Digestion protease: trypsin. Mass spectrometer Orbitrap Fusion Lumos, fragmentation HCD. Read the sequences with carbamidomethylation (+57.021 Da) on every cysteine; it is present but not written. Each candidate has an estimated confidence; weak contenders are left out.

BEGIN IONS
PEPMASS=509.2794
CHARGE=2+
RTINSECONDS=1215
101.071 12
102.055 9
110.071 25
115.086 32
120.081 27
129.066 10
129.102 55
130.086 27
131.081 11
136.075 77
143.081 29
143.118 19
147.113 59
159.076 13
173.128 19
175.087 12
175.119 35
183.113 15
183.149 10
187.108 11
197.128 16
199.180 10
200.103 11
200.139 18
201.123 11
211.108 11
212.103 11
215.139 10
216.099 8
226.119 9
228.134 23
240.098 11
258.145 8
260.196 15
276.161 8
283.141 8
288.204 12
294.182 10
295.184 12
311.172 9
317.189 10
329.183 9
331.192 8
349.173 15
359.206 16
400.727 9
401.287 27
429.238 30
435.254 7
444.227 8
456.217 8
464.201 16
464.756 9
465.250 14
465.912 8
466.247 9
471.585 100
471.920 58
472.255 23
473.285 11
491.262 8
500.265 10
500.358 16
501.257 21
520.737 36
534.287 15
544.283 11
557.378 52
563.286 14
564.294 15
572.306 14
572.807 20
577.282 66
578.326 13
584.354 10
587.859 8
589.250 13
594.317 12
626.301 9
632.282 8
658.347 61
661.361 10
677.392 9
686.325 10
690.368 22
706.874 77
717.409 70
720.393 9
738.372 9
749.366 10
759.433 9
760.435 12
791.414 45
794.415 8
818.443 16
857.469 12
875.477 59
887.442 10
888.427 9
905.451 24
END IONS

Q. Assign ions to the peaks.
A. 175.119 [y1 +R]; 288.204 [y2 +L]; 401.287 [y3 +L]; 500.358 [y4 +V]; 557.378 [y5 +G]; 717.409 [y6 +C]; 359.206 [y6²⁺]; 875.477 [y8 +GT]; 143.081 [b2 +AA]; 200.103 [b3 +G]; 400.727 [y7-H2O²⁺]; 857.469 [y8-H2O]; 429.238 [y8-H2O²⁺]; 464.756 [y9-H2O²⁺]; 465.250 [y9-NH3²⁺]; 283.141 [b4-H2O]; 115.086 [a2]

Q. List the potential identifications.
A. AAGTCGVLLR
Est. probability: 0.99
Not ruled out: none